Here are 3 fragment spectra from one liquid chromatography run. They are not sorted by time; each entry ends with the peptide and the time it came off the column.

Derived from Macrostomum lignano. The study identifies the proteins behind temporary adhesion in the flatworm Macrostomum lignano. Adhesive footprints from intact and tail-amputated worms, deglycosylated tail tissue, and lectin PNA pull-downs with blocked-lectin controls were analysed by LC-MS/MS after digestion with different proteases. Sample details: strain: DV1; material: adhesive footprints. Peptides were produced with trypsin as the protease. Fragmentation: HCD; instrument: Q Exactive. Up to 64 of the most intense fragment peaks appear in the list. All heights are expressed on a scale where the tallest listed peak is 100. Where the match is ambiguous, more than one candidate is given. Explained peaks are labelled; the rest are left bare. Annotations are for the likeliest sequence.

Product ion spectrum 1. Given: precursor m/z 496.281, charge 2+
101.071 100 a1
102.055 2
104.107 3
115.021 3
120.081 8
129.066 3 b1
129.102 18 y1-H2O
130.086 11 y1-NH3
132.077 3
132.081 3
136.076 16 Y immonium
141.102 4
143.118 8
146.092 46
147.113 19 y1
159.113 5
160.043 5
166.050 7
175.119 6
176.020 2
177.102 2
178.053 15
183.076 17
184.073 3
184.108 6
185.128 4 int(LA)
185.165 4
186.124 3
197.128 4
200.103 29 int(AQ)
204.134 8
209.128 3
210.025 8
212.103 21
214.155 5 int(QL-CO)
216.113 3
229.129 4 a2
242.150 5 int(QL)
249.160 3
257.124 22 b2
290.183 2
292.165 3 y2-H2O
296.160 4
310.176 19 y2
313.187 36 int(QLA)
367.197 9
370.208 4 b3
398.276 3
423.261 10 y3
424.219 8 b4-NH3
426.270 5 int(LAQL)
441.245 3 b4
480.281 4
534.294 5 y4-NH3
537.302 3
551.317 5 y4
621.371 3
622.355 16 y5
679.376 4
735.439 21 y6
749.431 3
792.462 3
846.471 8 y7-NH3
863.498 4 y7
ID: (+57.02)-AQLAQLYK - fairly confident
RT (min): 28.5

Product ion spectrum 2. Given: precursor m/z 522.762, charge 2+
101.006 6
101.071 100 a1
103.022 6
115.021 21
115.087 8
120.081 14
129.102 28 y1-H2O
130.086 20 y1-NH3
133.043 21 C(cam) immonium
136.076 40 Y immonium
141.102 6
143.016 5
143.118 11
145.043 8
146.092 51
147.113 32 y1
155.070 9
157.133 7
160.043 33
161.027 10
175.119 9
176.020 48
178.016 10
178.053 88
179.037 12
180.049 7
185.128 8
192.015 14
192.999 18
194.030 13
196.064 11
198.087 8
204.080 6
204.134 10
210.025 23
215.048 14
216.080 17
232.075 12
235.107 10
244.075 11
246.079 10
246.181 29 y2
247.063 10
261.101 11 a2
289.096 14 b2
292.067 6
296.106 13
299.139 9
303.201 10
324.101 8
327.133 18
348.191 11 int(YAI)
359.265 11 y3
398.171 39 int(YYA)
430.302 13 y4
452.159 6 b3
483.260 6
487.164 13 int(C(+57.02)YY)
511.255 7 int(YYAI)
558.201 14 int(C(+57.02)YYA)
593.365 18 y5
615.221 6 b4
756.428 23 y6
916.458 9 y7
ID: (+57.02)-AC(+57.02)YYAIVK - fairly confident
RT (min): 29.9

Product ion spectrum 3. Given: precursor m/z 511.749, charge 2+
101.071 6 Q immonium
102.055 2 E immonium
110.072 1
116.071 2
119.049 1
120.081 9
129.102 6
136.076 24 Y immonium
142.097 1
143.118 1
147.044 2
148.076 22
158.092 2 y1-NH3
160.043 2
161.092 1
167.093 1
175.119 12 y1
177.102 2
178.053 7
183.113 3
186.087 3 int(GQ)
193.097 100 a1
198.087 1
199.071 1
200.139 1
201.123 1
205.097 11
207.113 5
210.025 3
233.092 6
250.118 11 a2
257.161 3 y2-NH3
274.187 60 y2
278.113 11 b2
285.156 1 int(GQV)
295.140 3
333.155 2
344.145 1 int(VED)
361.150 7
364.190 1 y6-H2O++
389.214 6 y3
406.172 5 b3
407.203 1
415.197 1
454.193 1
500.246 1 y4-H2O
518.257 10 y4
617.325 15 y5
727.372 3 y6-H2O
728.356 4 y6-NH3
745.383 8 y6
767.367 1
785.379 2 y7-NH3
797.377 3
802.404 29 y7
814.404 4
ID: (+57.02)-YGQVEDVR - fairly confident
RT (min): 22.4